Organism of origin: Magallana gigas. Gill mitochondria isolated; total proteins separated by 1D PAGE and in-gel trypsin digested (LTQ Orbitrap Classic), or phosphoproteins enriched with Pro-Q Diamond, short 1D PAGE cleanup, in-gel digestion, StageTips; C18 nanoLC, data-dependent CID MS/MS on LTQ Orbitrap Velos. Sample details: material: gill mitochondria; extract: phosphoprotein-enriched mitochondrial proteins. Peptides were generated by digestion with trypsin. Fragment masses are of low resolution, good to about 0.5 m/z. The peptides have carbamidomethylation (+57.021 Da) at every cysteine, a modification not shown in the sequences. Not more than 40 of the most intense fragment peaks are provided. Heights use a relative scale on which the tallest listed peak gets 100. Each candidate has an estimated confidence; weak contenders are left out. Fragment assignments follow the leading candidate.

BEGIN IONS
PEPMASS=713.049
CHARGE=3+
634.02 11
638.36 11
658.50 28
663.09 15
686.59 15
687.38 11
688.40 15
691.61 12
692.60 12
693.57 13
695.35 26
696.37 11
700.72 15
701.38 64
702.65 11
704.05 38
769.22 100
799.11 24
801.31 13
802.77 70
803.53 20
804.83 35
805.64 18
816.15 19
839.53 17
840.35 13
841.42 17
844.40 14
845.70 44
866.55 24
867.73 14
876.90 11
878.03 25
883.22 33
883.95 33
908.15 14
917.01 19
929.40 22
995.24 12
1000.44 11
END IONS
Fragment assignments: 638.36 y6 | 929.40 y8 | 1000.44 y9 | 799.11 y14^2+ | 686.59 b12^2+ | 816.15 b14^2+ | 866.55 b15^2+ | 917.01 b16^2+
Candidates:
#1 LNTLVQQLQVAYQMTTTGK | low, 60%
#2 something unlisted | low, 40%
Neutral mass: 2136.125 Da